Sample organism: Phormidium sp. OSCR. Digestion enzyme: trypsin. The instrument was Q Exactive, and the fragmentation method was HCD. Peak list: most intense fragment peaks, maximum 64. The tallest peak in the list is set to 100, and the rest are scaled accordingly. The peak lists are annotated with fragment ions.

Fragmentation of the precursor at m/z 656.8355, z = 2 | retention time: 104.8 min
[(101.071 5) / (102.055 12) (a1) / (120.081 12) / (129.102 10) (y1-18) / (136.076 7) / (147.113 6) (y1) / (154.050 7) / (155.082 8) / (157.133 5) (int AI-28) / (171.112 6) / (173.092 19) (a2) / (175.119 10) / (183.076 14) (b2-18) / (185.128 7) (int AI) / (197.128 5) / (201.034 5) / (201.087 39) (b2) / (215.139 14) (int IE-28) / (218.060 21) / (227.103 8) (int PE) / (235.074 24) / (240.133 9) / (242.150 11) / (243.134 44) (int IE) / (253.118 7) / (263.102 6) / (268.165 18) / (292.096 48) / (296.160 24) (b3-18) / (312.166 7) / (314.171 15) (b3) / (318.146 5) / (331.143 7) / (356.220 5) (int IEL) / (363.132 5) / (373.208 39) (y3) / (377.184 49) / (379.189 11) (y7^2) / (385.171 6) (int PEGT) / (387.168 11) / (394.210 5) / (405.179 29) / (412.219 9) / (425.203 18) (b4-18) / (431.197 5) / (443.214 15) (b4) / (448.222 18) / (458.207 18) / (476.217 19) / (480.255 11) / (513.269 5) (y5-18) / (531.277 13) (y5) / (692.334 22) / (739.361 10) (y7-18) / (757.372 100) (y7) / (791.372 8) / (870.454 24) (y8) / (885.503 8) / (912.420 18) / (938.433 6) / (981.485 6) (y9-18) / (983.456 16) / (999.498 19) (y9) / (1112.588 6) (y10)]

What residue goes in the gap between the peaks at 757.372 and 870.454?
The residue mass of leucine or isoleucine (L/I) is 113.084, which matches the gap of 113.082.

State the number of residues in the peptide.
12 residues long.

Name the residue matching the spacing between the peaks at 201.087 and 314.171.
The gap is 113.084, which matches leucine or isoleucine (L/I), residue mass 113.084.

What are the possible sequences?
EAIELPEGTPEK
Probability correct: 99%
Other candidates: n/a